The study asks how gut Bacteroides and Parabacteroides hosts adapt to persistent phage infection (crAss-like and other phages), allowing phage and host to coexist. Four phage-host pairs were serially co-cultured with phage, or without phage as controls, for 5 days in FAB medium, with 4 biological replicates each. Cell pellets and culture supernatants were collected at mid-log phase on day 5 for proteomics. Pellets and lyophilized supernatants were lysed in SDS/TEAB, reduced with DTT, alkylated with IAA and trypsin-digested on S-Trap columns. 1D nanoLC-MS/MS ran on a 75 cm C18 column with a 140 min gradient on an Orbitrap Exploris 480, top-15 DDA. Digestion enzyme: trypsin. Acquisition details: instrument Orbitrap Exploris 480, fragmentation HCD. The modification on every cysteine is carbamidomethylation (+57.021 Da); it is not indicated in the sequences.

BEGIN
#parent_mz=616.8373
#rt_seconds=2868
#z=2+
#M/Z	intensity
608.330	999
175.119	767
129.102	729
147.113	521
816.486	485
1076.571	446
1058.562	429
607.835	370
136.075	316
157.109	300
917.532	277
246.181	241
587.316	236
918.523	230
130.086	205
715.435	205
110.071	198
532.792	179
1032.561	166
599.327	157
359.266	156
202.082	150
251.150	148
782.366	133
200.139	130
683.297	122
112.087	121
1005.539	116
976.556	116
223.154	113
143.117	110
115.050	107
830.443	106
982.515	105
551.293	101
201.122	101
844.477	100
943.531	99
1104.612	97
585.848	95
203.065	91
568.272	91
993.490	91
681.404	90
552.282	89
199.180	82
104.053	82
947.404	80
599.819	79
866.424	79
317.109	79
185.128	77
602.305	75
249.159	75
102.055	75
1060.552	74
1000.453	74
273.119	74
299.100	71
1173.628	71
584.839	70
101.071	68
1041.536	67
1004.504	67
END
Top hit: RPISINYVDR
Confidence in the match: very strong
PTMs: none; Chemical formula: C54H89N17O16; Calculated mass: 1231.6673 Da; Mass error: -5.9 ppm; Explained intensity: 37%
Explained peaks: 175.119 (y1) | 552.282 (y4) | 866.424 (y7) | 1076.571 (y9) | 681.404 (b6) | 844.477 (b7) | 943.531 (b8) | 1058.562 (b9) | 157.109 (y1-H2O) | 273.119 (y2-NH3) | 1041.536 (b9-NH3) | 607.835 (parent-H2O^2+) | 608.330 (parent-NH3^2+) | 112.087 (immonium R-NH3) | 136.075 (immonium Y)